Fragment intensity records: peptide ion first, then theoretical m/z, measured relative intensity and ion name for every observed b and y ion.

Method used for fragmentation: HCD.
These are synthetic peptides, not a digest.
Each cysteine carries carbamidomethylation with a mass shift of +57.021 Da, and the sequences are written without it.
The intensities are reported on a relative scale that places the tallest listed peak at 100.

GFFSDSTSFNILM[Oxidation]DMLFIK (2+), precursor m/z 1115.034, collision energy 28
{147.113, 34} [y1], {205.097, 31} [b2], {260.197, 43} [y2]
{352.166, 40} [b3], {407.265, 65} [y3], {439.198, 18} [b4]
{520.349, 27} [y4], {554.225, 17} [b5], {641.257, 16} [b6]
{651.390, 20} [y5], {742.304, 18} [b7], {766.417, 20} [y6]
{829.336, 4} [b8], {913.452, 61} [y7], {1012.989, 7} [y17++]
{1026.536, 100} [y8], {1139.620, 36} [y9], {1203.532, 14} [b11]
{1253.663, 64} [y10], {1400.732, 34} [y11], {1487.764, 38} [y12]
{1675.843, 12} [y14], {1790.870, 5} [y15]

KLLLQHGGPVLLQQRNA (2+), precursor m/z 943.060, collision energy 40
{204.098, 3} [y2], {242.186, 13} [b2], {355.270, 21} [b3]
{360.199, 10} [y3], {424.261, 14} [b8++], {468.354, 17} [b4]
{488.258, 15} [y4], {596.413, 6} [b5], {616.316, 25} [y5]
{645.357, 13} [y12++], {729.400, 23} [y6], {733.472, 6} [b6]
{842.484, 21} [y7], {941.553, 3} [y8], {1038.605, 27} [y9]
{1043.636, 4} [b10], {1095.627, 34} [y10], {1152.648, 100} [y11]
{1289.707, 49} [y12], {1417.766, 15} [y13], {1530.850, 3} [y14]

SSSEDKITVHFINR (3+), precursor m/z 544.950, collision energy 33
{175.071, 35} [b2], {175.119, 12} [y1], {262.103, 2} [b3]
{289.162, 10} [y2], {343.690, 74} [y5++], {391.146, 1} [b4]
{393.224, 6} [y6++], {402.246, 37} [y3], {443.748, 11} [y7++]
{500.290, 15} [y8++], {506.173, 4} [b5], {542.767, 11} [b10++]
{549.314, 100} [y4], {564.338, 26} [y9++], {616.301, 2} [b11++]
{621.851, 28} [y10++], {634.268, 4} [b6], {686.373, 68} [y5]
{729.889, 46} [y12++], {747.352, 6} [b7], {773.405, 13} [y13++]
{785.442, 13} [y6], {848.400, 7} [b8], {886.489, 40} [y7]
{947.468, 9} [b9], {999.573, 14} [y8]

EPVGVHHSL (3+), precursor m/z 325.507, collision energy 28
{110.071, 35} [immonium H], {132.102, 20} [y1], {219.134, 27} [y2]
{247.130, 47} [y4++], {296.664, 18} [y5++], {325.174, 100} [y6++]
{356.193, 50} [y3], {374.709, 27} [y7++], {423.235, 5} [y8++]
{493.252, 77} [y4], {592.320, 6} [y5], {649.342, 43} [y6]
{748.410, 5} [y7]

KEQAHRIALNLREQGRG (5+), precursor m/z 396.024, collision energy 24
{289.162, 5} [y3], {312.179, 8} [b8+++], {349.873, 5} [b9+++]
{351.686, 16} [y6++], {386.203, 8} [b3], {387.888, 3} [b10+++]
{408.228, 50} [y7++], {457.241, 5} [b4], {461.604, 16} [y12+++]
{465.249, 100} [y8++], {467.764, 26} [b8++], {507.290, 26} [y13+++]
{521.791, 11} [y9++], {524.307, 8} [b9++], {530.969, 11} [y14+++]
{557.310, 3} [y10++], {581.328, 3} [b10++]

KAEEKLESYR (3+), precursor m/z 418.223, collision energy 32
{175.119, 16} [y1], {200.139, 2} [b2], {329.182, 4} [b3]
{334.174, 2} [y5++], {338.182, 8} [y2], {350.205, 2} [b6++]
{398.222, 13} [y6++], {425.214, 59} [y3], {458.225, 9} [b4]
{462.743, 8} [y7++], {527.264, 5} [y8++], {554.257, 100} [y4]
{562.783, 41} [y9++], {586.320, 10} [b5], {667.341, 64} [y5]
{795.436, 15} [y6], {924.479, 12} [y7]

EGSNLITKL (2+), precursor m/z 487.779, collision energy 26
{132.102, 31} [y1], {187.071, 5} [b2], {260.197, 59} [y2]
{351.231, 2} [y6++], {361.245, 100} [y3], {388.146, 3} [b4]
{423.258, 3} [y8++], {474.329, 97} [y4], {501.230, 8} [b5]
{587.413, 31} [y5], {614.314, 5} [b6], {701.456, 11} [y6]
{715.362, 3} [b7], {788.488, 11} [y7], {843.457, 3} [b8]
{845.509, 64} [y8]

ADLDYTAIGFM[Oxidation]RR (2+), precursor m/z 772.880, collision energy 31
{175.119, 32} [y1], {187.071, 6} [b2], {300.155, 9} [b3]
{331.220, 4} [y2], {415.182, 20} [b4], {433.737, 6} [y7++]
{484.261, 4} [y8++], {565.792, 95} [y9++], {578.246, 5} [b5]
{623.306, 7} [y10++], {679.293, 4} [b6], {679.848, 100} [y11++]
{682.345, 6} [y5], {863.415, 4} [b8], {967.514, 2} [y8]
{1370.641, 2} [b12]

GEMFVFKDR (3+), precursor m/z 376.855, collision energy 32
{175.119, 42} [y1], {187.071, 18} [b2], {283.158, 13} [y4++]
{290.146, 16} [y2], {332.692, 14} [y5++], {406.227, 15} [y6++]
{418.241, 34} [y3], {471.747, 5} [y7++], {565.309, 100} [y4]
{664.378, 61} [y5], {811.446, 26} [y6]

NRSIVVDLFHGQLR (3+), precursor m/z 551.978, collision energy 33
{175.119, 11} [y1], {271.151, 2} [b2], {288.203, 2} [y2]
{305.675, 76} [y5++], {379.209, 21} [y6++], {392.719, 9} [b7++]
{416.262, 5} [y3], {435.751, 22} [y7++], {449.261, 2} [b8++]
{471.267, 21} [b4], {473.283, 88} [y4], {493.264, 5} [y8++]
{542.799, 6} [y9++], {570.336, 34} [b5], {591.325, 5} [b10++]
{592.333, 4} [y10++], {610.342, 88} [y5], {619.836, 2} [b11++]
{669.404, 9} [b6], {683.865, 6} [b12++], {692.391, 2} [y12++]
{740.407, 2} [b13++], {757.410, 34} [y6], {784.431, 100} [b7]
{870.494, 7} [y7], {897.515, 32} [b8], {985.521, 12} [y8]
{1044.584, 32} [b9], {1084.590, 4} [y9]

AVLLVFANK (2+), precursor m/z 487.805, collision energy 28
{147.113, 3} [y1], {171.113, 59} [b2], {261.156, 14} [y2]
{284.197, 42} [b3], {289.668, 2} [y5++], {332.193, 16} [y3]
{397.281, 10} [b4], {402.753, 7} [y7++], {479.261, 43} [y4]
{496.349, 2} [b5], {578.330, 90} [y5], {691.414, 72} [y6]
{804.498, 100} [y7], {903.566, 2} [y8]

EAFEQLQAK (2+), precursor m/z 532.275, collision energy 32
{147.113, 34} [y1], {201.087, 80} [b2], {218.150, 56} [y2]
{294.179, 1} [y5++], {346.208, 44} [y3], {348.155, 31} [b3]
{358.701, 3} [y6++], {432.235, 26} [y7++], {459.293, 72} [y4]
{477.198, 3} [b4], {587.351, 89} [y5], {605.257, 3} [b5]
{716.394, 100} [y6], {863.462, 100} [y7], {934.499, 9} [y8]